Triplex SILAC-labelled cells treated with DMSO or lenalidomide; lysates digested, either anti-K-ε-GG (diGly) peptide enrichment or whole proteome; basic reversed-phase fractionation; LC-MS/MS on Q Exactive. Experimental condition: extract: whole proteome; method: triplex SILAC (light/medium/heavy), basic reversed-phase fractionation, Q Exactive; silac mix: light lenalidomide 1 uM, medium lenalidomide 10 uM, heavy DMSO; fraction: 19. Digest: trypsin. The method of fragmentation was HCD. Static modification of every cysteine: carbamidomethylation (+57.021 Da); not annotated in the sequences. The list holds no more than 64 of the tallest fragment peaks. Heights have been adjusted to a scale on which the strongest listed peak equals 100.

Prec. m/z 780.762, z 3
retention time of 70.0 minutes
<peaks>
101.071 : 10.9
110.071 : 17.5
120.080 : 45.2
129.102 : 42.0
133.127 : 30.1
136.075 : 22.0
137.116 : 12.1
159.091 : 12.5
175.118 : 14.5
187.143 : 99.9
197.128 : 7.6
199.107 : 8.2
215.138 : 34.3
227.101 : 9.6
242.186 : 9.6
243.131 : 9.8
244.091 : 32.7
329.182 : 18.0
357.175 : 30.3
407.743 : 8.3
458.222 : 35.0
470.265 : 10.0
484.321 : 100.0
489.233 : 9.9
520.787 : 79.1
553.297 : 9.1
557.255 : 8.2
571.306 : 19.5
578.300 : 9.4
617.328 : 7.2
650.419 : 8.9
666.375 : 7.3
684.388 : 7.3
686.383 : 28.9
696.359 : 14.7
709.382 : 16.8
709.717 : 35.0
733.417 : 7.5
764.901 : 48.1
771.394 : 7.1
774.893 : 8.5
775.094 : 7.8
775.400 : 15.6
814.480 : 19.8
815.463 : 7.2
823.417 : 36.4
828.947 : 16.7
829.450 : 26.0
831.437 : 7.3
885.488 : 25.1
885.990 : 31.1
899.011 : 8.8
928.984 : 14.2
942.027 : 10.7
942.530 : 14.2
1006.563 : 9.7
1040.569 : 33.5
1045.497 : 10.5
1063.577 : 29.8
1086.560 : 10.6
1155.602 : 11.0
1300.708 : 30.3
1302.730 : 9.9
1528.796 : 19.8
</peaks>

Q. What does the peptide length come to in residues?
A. The peptide is 20 residues long.

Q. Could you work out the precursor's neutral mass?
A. By the relation M = (m/z − 1.00728) × 3, M is 2339.264 Da.

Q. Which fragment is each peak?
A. 175.118 is y(1), 484.321 is y(4), 686.383 is y(6), 814.480 is y(7), 407.743 is y(7)++, 1040.569 is y(9), 520.787 is y(9)++, 1155.602 is y(10), 578.300 is y(10)++, 1528.796 is y(13), 764.901 is y(13)++, 828.947 is y(14)++, 885.488 is y(15)++, 942.027 is y(16)++, 1063.577 is y(18)++, 709.382 is y(18)+++, 215.138 is b(2), 329.182 is b(3), 458.222 is b(4), 571.306 is b(5), 684.388 is b(6), 1300.708 is b(11), 928.984 is b(16)++, 197.128 is b(2)-H2O, 553.297 is b(5)-H2O, 666.375 is b(6)-H2O, 187.143 is a(2), 775.094 is precursor-NH3+++, 199.107 is int PE-CO, 227.101 is int PE, 242.186 is int LK, 243.131 is int EI, 244.091 is int NE, 357.175 is int INE, 489.233 is int PYID, 557.255 is int PEKSD, 136.075 is Imm-Y, 709.717 is y(18)+++ iso1, 829.450 is y(14)++ iso1, 885.990 is y(15)++ iso1, 942.530 is y(16)++ iso1

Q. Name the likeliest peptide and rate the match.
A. TINEILKPYIDPEKSDPVIR (high)